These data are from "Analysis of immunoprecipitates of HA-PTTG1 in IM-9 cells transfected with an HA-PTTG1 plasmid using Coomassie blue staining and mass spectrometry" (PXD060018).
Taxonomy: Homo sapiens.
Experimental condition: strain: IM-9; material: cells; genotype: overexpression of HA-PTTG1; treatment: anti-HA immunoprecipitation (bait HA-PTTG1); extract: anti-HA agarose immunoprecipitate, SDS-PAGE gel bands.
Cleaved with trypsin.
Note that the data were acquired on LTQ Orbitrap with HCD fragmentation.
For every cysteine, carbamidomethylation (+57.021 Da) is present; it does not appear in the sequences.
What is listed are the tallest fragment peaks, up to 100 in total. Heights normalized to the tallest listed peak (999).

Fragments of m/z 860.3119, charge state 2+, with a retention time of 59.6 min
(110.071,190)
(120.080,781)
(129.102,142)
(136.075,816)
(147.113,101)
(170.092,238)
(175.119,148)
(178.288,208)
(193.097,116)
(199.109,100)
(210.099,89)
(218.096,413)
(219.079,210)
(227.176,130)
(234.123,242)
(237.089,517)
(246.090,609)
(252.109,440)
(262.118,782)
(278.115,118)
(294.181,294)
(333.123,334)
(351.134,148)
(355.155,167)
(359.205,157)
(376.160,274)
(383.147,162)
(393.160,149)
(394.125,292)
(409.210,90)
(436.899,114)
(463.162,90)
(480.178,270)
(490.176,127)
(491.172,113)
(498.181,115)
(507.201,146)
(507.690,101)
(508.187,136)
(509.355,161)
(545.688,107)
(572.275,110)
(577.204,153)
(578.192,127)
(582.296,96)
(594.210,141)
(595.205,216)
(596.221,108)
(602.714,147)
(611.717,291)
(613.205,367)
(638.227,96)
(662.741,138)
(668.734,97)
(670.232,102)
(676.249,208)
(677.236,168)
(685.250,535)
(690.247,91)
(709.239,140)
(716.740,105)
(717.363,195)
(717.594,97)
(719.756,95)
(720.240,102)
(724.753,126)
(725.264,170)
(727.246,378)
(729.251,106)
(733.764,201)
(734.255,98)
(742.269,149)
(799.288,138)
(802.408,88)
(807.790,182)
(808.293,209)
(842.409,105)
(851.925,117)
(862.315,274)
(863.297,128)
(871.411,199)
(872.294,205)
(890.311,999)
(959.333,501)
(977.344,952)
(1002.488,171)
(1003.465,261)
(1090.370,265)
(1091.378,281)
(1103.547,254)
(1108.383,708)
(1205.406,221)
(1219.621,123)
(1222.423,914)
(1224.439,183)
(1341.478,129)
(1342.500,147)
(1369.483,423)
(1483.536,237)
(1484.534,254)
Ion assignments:
y2: 237.089
y3: 351.134
b3: 252.109
b4: 383.147
b5: 498.181
b6: 613.205
b7: 670.232
b8: 727.246
b9: 890.311
b10: 977.344
b11: 1108.383
b12: 1222.423
b12^2: 611.717
b13: 1369.483
b13^2: 685.250
b14: 1483.536
b14^2: 742.269
b15^2: 807.790
y2-H2O: 219.079
y3-H2O: 333.123
y6-H2O: 725.264
b8-H2O: 709.239
b9-H2O: 872.294
b10-H2O: 959.333
b10-H2O^2: 480.178
b11-H2O: 1090.370
b11-H2O^2: 545.688
b12-NH3: 1205.406
b12-H2O^2: 602.714
b13-H2O^2: 676.249
b14-NH3^2: 733.764
b15-NH3^2: 799.288
a4: 355.155
a9: 862.315
int. MN-CO: 218.096
int. NF-CO: 234.123
int. MN: 246.090
int. NF: 262.118
int. GGY: 278.115
int. NFN: 376.160
int. MNF: 393.160
int. MNFN: 507.201
immonium H: 110.071
immonium F: 120.080
immonium Y: 136.075
b15^2+i: 808.293
b11-H2O+i: 1091.378
b14+i: 1484.534
Peptide matches: {"GGHMDDGGYSMNFNMS": "high, 99%"}
Modified residues: none | Elemental formula: C69H98N20O26S3 | Theoretical neutral mass: 1718.6123 Da | Precursor error: -1.8 ppm | Backbone bonds with an ion: 13 of 15 | Peptide ends: one end was not made by the enzyme | Order not shown by the fragments: G1-H3